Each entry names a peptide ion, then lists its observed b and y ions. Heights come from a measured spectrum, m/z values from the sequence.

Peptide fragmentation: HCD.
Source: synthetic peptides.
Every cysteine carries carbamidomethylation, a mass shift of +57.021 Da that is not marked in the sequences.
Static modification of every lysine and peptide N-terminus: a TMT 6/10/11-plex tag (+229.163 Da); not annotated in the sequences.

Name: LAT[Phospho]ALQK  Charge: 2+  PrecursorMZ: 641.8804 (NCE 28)
688.456|100.00 [y4]
504.334|34.01 [y2]
376.276|33.01 [y1]
414.291|32.01 [b2]
343.254|25.00 [b1]
617.418|22.00 [y3]
779.427|18.01 [b5]
595.305|16.00 [b3]
907.485|12.00 [b6]
666.343|7.00 [b4]
940.507|7.00 [y6]

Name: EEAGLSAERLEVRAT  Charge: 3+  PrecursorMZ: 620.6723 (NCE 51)
616.314|100.00 [b4]
488.255|68.99 [b2]
559.292|43.99 [b3]
359.213|39.99 [b1]
446.272|27.00 [y4]
729.398|18.99 [b5]
120.066|13.00 [y1]
816.430|10.00 [b6]
575.315|8.00 [y5]
586.809|8.00 [b9^2]
688.399|7.00 [y6]
347.204|6.00 [y3]
191.103|4.00 [y2]
707.872|4.00 [b11^2]
887.467|3.00 [b7]
1016.510|3.00 [b8]
422.754|2.00 [y7^2]
757.407|2.00 [b12^2]
1285.695|2.00 [b10]
566.309|1.00 [y10^2]
643.351|1.00 [b10^2]
686.881|1.00 [y13^2]

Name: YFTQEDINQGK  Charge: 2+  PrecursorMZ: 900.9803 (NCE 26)
788.483|100.00 [y5]
1013.478|100.00 [b6]
393.234|66.65 [b1]
433.297|66.65 [y2]
1261.659|66.65 [y9]
1408.727|66.65 [y10]
540.302|33.33 [b2]
641.350|33.33 [b3]
675.399|33.33 [y4]
898.451|33.33 [b5]
903.510|33.33 [y6]

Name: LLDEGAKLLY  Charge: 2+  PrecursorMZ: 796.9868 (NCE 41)
571.365|100.00 [b3]
343.254|71.00 [b1]
593.366|58.01 [b7^2]
828.466|37.01 [b6]
757.429|32.01 [b5]
649.908|28.00 [b8^2]
456.338|27.00 [b2]
700.408|26.00 [b4]
1022.608|24.00 [y7]
893.566|22.00 [y6]
765.507|18.01 [y4]
1250.719|17.00 [y9]
706.450|14.00 [b9^2]
1137.635|14.00 [y8]
836.544|9.00 [y5]
182.081|2.00 [y1]

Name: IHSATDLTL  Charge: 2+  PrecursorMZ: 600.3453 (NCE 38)
427.732|100.00 [b6^2]
854.457|21.00 [b6]
480.313|13.00 [b2]
233.150|12.00 [y2]
319.695|12.00 [b4^2]
370.219|8.00 [b5^2]
343.254|7.00 [b1]
567.345|6.00 [b3]
638.382|5.00 [b4]
132.102|3.00 [y1]
484.274|3.00 [b7^2]
739.430|2.00 [b5]
967.541|2.00 [b7]
534.798|1.00 [b8^2]

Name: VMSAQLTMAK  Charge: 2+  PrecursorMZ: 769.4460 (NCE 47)
329.239|100.00 [b1]
547.311|46.00 [b3]
460.279|45.00 [b2]
376.276|40.99 [y1]
746.407|28.00 [b5]
618.348|27.00 [b4]
447.313|22.00 [y2]
578.353|9.00 [y3]
679.401|8.00 [y4]
859.491|6.00 [b6]
792.485|3.00 [y5]
960.539|3.00 [b7]

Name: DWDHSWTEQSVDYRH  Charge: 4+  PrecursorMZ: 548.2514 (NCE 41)
646.303|100.00 [b3]
475.241|79.00 [y3]
156.077|62.99 [y1]
392.185|58.01 [b4^2]
435.701|58.01 [b5^2]
590.268|54.98 [y4]
345.197|25.00 [b1]
783.362|23.00 [b4]
870.394|20.00 [b5]
776.369|16.00 [y6]
528.740|12.00 [b6^2]
238.124|11.00 [y3^2]
643.786|11.00 [b8^2]
312.178|10.00 [y2]
689.337|10.00 [y5]
579.264|9.00 [b7^2]
531.276|7.00 [b2]
295.638|4.00 [y4^2]
517.239|3.00 [y8^2]
707.815|3.00 [b9^2]
345.161|2.00 [y8^3]
1033.470|2.00 [y8]

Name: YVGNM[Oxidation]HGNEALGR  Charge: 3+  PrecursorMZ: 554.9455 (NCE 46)
663.366|100.00 [b4]
716.369|78.17 [y7]
549.323|54.00 [b3]
393.234|50.59 [b1]
492.302|31.03 [b2]
175.119|26.44 [y1]
416.262|26.44 [y4]
659.347|17.24 [y6]
232.140|11.49 [y2]
545.304|11.49 [y5]
853.427|10.35 [y8]
345.224|9.20 [y3]
427.217|8.04 [y8^2]
810.402|3.45 [b5]
474.234|1.15 [b6^2]
559.766|1.15 [b8^2]

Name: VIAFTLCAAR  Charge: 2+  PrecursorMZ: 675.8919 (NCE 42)
329.239|100.00 [b1]
175.119|81.98 [y1]
513.360|49.00 [b3]
660.428|40.99 [b4]
442.323|39.99 [b2]
761.476|37.99 [b5]
1022.545|31.01 [y9]
909.461|23.00 [y8]
838.424|12.00 [y7]
317.193|11.00 [y3]
246.156|10.00 [y2]
874.560|10.00 [b6]
477.224|9.00 [y4]
691.356|9.00 [y6]
590.308|8.00 [y5]
1034.591|4.00 [b7]
1105.628|2.00 [b8]

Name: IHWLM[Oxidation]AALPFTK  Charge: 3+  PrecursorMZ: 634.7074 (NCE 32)
721.445|100.00 [y4]
499.278|91.99 [b6^2]
463.760|66.02 [b5^2]
534.797|58.01 [b7^2]
477.323|28.00 [y2]
361.226|27.00 [y4^2]
624.392|16.00 [y3]
480.313|15.00 [b2]
390.242|14.00 [b4^2]
333.700|11.00 [b3^2]
779.477|9.00 [b4]
666.393|8.00 [b3]
834.529|8.00 [y5]
1068.586|6.00 [b7]
1181.670|5.00 [b8]
417.768|3.00 [y5^2]
591.339|3.00 [b8^2]
905.566|3.00 [y6]
343.254|2.00 [b1]
488.805|2.00 [y7^2]
976.603|2.00 [y7]
997.549|2.00 [b6]
926.512|1.00 [b5]